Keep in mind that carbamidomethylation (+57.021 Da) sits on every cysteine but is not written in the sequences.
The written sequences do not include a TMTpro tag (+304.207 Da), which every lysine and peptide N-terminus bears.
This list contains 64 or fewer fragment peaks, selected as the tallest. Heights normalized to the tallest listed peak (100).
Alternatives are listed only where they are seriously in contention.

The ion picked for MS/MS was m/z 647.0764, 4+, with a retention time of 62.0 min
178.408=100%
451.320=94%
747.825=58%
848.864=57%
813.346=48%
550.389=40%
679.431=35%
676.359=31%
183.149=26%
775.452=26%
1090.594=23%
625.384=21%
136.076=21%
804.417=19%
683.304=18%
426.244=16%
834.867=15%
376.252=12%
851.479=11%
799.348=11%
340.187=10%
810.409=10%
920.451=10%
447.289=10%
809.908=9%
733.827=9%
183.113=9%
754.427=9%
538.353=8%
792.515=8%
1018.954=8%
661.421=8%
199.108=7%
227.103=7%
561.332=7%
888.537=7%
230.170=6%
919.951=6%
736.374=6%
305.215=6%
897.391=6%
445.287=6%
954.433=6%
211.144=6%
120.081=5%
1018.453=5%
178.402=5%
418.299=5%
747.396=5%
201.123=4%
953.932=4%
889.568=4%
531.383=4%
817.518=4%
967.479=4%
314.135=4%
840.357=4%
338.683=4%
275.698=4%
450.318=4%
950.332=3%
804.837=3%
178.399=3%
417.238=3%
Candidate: AANDAGYFNDEMAPIEVK with a sodium ion in place of a proton (+21.982 Da); the site is not settled (90%)
Source protein: 3-ketoacyl-CoA thiolase, mitochondrial (ACAA2, P42765)
Location: 192-209
Precursor neutral mass: 2584.276 Da
Peak assignments: y1 at 451.320, y2 at 550.389, y2^2 at 275.698, y3 at 679.431, y4 at 792.515, y5 at 889.568, y5^2 at 445.287, y10^2 at 736.374, y11^2 at 809.908, y13^2 at 919.951, b1 at 376.252, b2 at 447.289, b3 at 561.332, b4 at 676.359, b5 at 747.396, b6 at 804.417, b7 at 967.479, y3-H2O at 661.421, int. PIE at 340.187, imm. F at 120.081, imm. Y at 136.076, tag ion at 305.215, y11^2 iso1 at 810.409, y13^2 iso1 at 920.451

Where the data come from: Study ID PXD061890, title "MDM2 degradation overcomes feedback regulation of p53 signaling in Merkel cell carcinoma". Source organism: Homo sapiens. Digestion: trypsin. Acquisition details: instrument Orbitrap Fusion Lumos, fragmentation HCD.